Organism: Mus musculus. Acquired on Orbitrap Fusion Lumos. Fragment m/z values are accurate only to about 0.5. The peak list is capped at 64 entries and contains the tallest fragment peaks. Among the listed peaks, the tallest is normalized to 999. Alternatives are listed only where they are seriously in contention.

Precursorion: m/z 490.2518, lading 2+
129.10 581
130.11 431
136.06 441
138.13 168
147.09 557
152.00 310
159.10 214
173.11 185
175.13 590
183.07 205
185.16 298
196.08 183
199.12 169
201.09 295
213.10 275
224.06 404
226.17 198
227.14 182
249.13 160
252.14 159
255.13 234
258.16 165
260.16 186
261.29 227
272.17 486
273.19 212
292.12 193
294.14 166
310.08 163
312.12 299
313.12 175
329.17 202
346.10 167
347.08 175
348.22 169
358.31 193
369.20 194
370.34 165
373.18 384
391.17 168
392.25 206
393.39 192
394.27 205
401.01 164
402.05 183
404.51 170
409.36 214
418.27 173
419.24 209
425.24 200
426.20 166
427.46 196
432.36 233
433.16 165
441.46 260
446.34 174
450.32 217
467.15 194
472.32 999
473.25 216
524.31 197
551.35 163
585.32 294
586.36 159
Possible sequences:
#1 LS[Phospho]NLVTPR (very strong)
Chemical formula: C39H71N12O15P
Theoretical neutral mass: 978.4899 Da
Matched intensity: 23%
Neutral mass: 978.489 Da
Order not shown by the fragments: L1-N3
Fragment assignments:
129.10 581 [unknown]
130.11 431 [unknown]
136.06 441 [unknown]
138.13 168 [unknown]
147.09 557 [unknown]
152.00 310 [unknown]
159.10 214 [unknown]
173.11 185 [unknown]
175.13 590 [y1]
183.07 205 [b2-H3PO4]
185.16 298 [unknown]
196.08 183 [unknown]
199.12 169 [unknown]
201.09 295 [unknown]
213.10 275 [unknown]
224.06 404 [unknown]
226.17 198 [unknown]
227.14 182 [unknown]
249.13 160 [unknown]
252.14 159 [unknown]
255.13 234 [y2-NH3]
258.16 165 [unknown]
260.16 186 [unknown]
261.29 227 [unknown]
272.17 486 [y2]
273.19 212 [unknown]
292.12 193 [unknown]
294.14 166 [unknown]
310.08 163 [unknown]
312.12 299 [unknown]
313.12 175 [unknown]
329.17 202 [unknown]
346.10 167 [unknown]
347.08 175 [unknown]
348.22 169 [unknown]
358.31 193 [unknown]
369.20 194 [unknown]
370.34 165 [unknown]
373.18 384 [y3]
391.17 168 [unknown]
392.25 206 [unknown]
393.39 192 [unknown]
394.27 205 [unknown]
401.01 164 [unknown]
402.05 183 [unknown]
404.51 170 [unknown]
409.36 214 [unknown]
418.27 173 [unknown]
419.24 209 [unknown]
425.24 200 [unknown]
426.20 166 [unknown]
427.46 196 [unknown]
432.36 233 [unknown]
433.16 165 [unknown]
441.46 260 [parent-H3PO4++]
446.34 174 [unknown]
450.32 217 [unknown]
467.15 194 [unknown]
472.32 999 [y4]
473.25 216 [y4 isotope]
524.31 197 [unknown]
551.35 163 [unknown]
585.32 294 [y5]
586.36 159 [unknown]